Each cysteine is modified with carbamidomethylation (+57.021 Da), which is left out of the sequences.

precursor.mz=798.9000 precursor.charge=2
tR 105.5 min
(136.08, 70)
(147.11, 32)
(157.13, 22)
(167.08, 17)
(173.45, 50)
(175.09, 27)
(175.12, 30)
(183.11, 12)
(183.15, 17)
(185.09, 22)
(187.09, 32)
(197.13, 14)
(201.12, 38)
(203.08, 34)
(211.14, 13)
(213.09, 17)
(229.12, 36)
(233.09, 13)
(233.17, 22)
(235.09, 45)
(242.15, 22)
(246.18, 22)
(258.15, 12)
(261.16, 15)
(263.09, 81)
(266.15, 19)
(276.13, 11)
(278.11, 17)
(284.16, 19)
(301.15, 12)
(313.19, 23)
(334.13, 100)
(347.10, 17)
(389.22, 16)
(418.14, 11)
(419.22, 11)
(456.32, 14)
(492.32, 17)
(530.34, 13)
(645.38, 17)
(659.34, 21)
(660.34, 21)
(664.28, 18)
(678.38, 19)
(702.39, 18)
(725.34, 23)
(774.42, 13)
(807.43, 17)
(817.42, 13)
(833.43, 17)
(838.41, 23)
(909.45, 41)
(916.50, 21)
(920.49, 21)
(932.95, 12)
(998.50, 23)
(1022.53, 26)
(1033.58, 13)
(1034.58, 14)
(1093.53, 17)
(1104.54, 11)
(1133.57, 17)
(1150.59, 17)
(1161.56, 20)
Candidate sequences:
1) MMAIQIACGEFVVK | near certain
Formula: C70H117N17O19S3
Mass error: -1.2 ppm
Backbone bonds with an ion: 10 of 13
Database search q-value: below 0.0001
Protein match: Uncharacterized protein (HMPREF0397_1320, D5RDN5)
Protein's organism: Fusobacterium nucleatum
Marked peaks: 147.11: y(1), 235.09: a(2), 246.18: y(2), 263.09: b(2), 313.19: AIQ internal, 334.13: b(3), 347.10: CGE internal, 418.14: ACGE internal, 492.32: y(4), 678.38: y(6), 838.41: y(7), 909.45: y(8), 1022.53: y(9), 1133.57: y(10)-NH3, 1150.59: y(10)

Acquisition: The sample was obtained from Fusobacterium nucleatum subsp. nucleatum ATCC 23726. Conditions of this sample: strain: ATCC 23726; material: cells; genome: NZ_CP028109.1. The digestion used trypsin. Measured on Orbitrap Fusion (HCD).